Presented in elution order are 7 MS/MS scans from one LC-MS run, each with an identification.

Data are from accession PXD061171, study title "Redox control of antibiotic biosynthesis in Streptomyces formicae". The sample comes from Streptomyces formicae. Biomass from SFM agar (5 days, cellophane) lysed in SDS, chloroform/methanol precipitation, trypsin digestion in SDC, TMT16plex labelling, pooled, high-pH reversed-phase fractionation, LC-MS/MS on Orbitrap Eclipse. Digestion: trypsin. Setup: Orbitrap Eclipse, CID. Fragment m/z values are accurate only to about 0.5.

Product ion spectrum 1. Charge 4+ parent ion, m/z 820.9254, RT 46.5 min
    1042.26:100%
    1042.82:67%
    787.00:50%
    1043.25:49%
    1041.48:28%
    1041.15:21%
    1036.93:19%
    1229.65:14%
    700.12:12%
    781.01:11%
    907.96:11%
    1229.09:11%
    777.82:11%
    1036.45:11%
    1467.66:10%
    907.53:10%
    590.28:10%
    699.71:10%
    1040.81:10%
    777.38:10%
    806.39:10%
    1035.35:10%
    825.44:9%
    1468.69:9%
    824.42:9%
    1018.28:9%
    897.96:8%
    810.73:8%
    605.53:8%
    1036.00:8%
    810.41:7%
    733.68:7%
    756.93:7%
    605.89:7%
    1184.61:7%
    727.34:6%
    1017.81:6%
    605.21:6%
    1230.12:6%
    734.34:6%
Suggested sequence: [+304.2071]-NRPEYTGC[+57.0215]VK[+304.2071]PGETC[+57.0215]VPHGSTAVR 90%
PTMs: a TMTpro tag on the N-terminus, carbamidomethylation on C8, a TMTpro tag on K10 and carbamidomethylation on C15 | Theoretical neutral mass: 3279.6738 Da | From protein: N-acetylmuramoyl-L-alanine amidase (KY5_7686c, A0A291QMJ0)
Peaks accounted for: 590.28 [y6] | 727.34 [y7] | 824.42 [y8] | 1184.61 [y11] | 1467.66 [y14] | 734.34 [y14^2] | 907.96 [b10^2] | 699.71 [b13^3] | 787.00 [b15^3] | 1229.09 [b16^2] | 897.96 [b18^3] | 1036.45 [b23^3] | 806.39 [y8-H2O]

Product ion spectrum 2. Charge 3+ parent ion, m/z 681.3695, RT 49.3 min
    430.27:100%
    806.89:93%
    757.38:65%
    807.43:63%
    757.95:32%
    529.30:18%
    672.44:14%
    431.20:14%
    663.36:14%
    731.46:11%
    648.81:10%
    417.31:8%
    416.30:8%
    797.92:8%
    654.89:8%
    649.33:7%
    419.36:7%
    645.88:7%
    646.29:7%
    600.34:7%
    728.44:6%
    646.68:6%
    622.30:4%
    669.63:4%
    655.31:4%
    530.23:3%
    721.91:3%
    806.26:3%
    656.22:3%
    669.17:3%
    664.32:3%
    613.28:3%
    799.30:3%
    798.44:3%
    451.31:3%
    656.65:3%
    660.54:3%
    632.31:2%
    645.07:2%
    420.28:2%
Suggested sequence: [+304.2071]-VGAQAPAADGTAQAVPSAR 90%
PTMs: a TMTpro tag on the N-terminus | Theoretical neutral mass: 2041.0877 Da | From protein: Uncharacterized protein (KY5_5258, A0A291QFI8)
Peaks accounted for: 430.27 [y4] | 529.30 [y5] | 600.34 [y6] | 728.44 [y7] | 660.54 [b4] | 731.46 [b5] | 721.91 [b13^2] | 757.38 [b14^2] | 806.89 [b15^2] | 648.81 [b12-H2O^2] | 431.20 [y4 isotope] | 530.23 [y5 isotope]

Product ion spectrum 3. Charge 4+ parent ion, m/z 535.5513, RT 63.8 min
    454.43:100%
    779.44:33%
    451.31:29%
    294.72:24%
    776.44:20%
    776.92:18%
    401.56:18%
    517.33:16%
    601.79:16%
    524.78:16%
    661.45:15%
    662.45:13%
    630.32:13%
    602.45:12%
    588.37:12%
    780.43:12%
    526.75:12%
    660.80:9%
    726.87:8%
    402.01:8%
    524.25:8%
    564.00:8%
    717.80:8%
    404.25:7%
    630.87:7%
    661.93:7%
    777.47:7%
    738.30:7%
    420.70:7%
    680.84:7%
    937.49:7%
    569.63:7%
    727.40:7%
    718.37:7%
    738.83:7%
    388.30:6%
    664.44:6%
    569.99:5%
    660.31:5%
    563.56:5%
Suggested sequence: [+304.2071]-VLFDTGHQSYVHK[+304.2071] 99%
PTMs: a TMTpro tag on the N-terminus and a TMTpro tag on K13 | Theoretical neutral mass: 2138.1770 Da | From protein: 1-deoxy-D-xylulose-5-phosphate synthase (dxs, A0A291QIA1)
Peaks accounted for: 451.31 [y1] | 588.37 [y2] | 294.72 [y2^2] | 401.56 [y7^3] | 630.32 [y8^2] | 680.84 [y9^2] | 454.43 [y9^3] | 738.30 [y10^2] | 404.25 [b1] | 517.33 [b2] | 664.44 [b3] | 779.44 [b4] | 726.87 [b10^2] | 776.44 [b11^2] | 524.25 [y6-H2O^2] | 601.79 [y7^2 or b8^2] | 780.43 [b4 isotope]

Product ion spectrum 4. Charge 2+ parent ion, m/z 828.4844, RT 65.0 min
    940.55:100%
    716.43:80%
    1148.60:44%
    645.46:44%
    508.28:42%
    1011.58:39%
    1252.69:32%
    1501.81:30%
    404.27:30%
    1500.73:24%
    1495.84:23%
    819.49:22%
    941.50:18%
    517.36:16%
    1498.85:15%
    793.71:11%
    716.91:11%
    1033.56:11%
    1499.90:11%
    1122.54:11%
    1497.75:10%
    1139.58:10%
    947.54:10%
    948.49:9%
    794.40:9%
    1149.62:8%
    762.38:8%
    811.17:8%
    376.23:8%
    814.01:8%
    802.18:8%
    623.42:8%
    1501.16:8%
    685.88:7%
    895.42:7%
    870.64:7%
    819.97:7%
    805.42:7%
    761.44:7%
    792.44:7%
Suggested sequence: [+304.2071]-VLQAPGYDGK[+304.2071] 99%
PTMs: a TMTpro tag on the N-terminus and a TMTpro tag on K10 | Theoretical neutral mass: 1654.9540 Da | From protein: Trypsin-like protease (KY5_1984c, A0A291Q5W9)
Peaks accounted for: 508.28 [y2] | 623.42 [y3] | 940.55 [y6] | 1011.58 [y7] | 1139.58 [y8] | 1252.69 [y9] | 404.27 [b1] | 517.36 [b2] | 645.46 [b3] | 716.43 [b4] | 870.64 [b6] | 1033.56 [b7] | 1148.60 [b8] | 1122.54 [y8-NH3] | 376.23 [a1] | 819.49 [precursor-H2O^2] | 941.50 [y6 isotope] | 1149.62 [b8 isotope]

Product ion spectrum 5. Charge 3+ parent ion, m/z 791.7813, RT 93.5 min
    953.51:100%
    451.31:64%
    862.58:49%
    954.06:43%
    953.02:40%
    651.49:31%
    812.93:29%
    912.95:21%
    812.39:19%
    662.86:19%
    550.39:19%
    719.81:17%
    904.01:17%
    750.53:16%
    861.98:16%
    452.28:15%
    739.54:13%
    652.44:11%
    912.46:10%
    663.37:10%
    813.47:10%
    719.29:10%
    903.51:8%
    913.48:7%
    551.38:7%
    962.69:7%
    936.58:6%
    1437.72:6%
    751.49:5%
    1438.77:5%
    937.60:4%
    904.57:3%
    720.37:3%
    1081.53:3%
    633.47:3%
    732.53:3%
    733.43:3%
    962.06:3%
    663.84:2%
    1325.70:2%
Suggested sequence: [+304.2071]-VVGATDAYNELWVTVK[+304.2071] 90%
PTMs: a TMTpro tag on the N-terminus and a TMTpro tag on K16 | Theoretical neutral mass: 2372.3237 Da | From protein: Putative large secreted protein (KY5_1825, A0A291Q5T2)
Peaks accounted for: 451.31 [y1] | 550.39 [y2] | 651.49 [y3] | 750.53 [y4] | 936.58 [y5] | 1081.53 [b8] | 662.86 [b10^2] | 1437.72 [b11] | 812.39 [b12^2] | 861.98 [b13^2] | 912.95 [b14^2] | 962.06 [b15^2] | 633.47 [y3-H2O] | 903.51 [b14-H2O^2] | 953.02 [b15-H2O^2] | 719.29 [b11^2 or y9-H2O^2] | 452.28 [y1 isotope] | 551.38 [y2 isotope] | 652.44 [y3 isotope] | 751.49 [y4 isotope] | 937.60 [y5 isotope] | 1438.77 [b11 isotope]

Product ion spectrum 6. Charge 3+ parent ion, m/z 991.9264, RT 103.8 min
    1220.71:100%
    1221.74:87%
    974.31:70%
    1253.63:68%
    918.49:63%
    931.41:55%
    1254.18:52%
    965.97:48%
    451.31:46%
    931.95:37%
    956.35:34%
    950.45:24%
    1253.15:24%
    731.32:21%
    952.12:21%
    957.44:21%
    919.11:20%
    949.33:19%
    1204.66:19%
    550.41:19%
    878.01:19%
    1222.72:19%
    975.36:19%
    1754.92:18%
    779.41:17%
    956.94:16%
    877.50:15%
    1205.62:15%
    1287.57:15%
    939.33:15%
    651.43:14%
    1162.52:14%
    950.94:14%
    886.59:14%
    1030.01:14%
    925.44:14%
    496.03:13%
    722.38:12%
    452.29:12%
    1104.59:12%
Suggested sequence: [+304.2071]-GALFDTVIVPPNQAAILGIGATVK[+304.2071] 90%
PTMs: a TMTpro tag on the N-terminus and a TMTpro tag on K24 | Theoretical neutral mass: 2972.7560 Da | From protein: Dihydrolipoamide acetyltransferase component of pyruvate dehydrogenase complex (KY5_2166, A0A291Q6W9)
Peaks accounted for: 451.31 [y1] | 550.41 [y2] | 651.43 [y3] | 722.38 [y4] | 779.41 [y5] | 878.01 [y15^2] | 1220.71 [b9] | 956.35 [b16^2] | 1162.52 [b21^2] | 1104.59 [b8-NH3] | 1253.15 [b23-H2O^2] | 452.29 [y1 isotope] | 1221.74 [b9 isotope]

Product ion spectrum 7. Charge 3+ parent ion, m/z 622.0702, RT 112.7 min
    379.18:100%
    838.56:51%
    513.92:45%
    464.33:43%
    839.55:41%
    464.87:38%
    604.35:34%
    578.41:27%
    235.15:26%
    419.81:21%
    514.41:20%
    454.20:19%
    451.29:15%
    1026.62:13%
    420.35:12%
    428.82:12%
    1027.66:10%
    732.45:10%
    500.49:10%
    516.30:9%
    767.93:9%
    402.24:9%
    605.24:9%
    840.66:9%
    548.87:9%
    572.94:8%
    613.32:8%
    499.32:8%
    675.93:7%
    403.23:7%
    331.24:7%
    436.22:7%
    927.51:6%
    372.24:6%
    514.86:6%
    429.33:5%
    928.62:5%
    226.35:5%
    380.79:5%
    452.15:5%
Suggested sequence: [+304.2071]-VELPLAVPLILAGVR 90%
PTMs: a TMTpro tag on the N-terminus | Theoretical neutral mass: 1863.1882 Da | From protein: Putative permease inner membrane component (KY5_3074, A0A291Q8Y7)
Peaks accounted for: 331.24 [y3] | 402.24 [y4] | 838.56 [y8] | 419.81 [y8^2] | 372.24 [b4^2] | 428.82 [b5^2] | 927.51 [b6] | 464.33 [b6^2] | 1026.62 [b7] | 513.92 [b7^2] | 732.45 [b11^2] | 767.93 [b12^2] | 1027.66 [b7 isotope]